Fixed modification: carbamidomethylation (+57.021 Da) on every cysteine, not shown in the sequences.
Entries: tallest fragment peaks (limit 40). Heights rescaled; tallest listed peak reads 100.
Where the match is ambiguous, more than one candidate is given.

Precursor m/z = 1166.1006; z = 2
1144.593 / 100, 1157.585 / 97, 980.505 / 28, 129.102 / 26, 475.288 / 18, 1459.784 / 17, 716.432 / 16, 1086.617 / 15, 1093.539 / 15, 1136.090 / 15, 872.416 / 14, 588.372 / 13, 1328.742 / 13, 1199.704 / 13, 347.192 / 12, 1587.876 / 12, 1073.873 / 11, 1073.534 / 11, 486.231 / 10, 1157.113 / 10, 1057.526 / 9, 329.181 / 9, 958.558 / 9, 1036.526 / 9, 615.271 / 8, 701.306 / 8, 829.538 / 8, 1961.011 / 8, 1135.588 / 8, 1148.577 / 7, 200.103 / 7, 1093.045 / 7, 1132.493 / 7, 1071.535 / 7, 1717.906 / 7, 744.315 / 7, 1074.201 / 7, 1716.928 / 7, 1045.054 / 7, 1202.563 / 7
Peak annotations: y1-H2O (129.102), y3-H2O (329.181), y3 (347.192), y4 (475.288), b4 (486.231), y5 (588.372), b5 (615.271), y6 (716.432), b6 (744.315), b7 (872.416), y8 (958.558), y17-NH3++ (1036.526), y17++ (1045.054), b17++ (1057.526), y9 (1086.617), b18++ (1093.045), b18++ iso1 (1093.539), b9 (1132.493), precursor-NH3++ (1157.585), y10 (1199.704), y11 (1328.742), y12 (1459.784), y13 (1587.876), y14 (1716.928), y16 (1961.011)
Peptide matches:
1. (+43.01)-AQKDEEKMEIQEIQLKEAK | 99%
PTMs: carbamylation on the N-terminus | Molecular formula: C98H167N27O36S | Theoretical neutral mass: 2330.1788 Da | Mass error: +3.4 ppm | Intensity explained: 61% | Protein: Tropomyosin alpha-1 chain (TPM1, P09493) | Protein's organism: Homo sapiens | Measured neutral mass: 2330.187 Da | Order not fixed by the main ion series: A1-Q2, E12-I13

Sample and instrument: The specimen is from Homo sapiens. The sample: run type: fraction series; material: ureter tissue; clinical group: healthy; extract: whole tissue protein extract, OFFGel isoelectric focusing prefractionation, tryptic digest; method: Q Exactive, 120 min reversed-phase gradient, DDA; fraction: OFFGel fraction 2. enzyme=trypsin. Acquired with HCD fragmentation.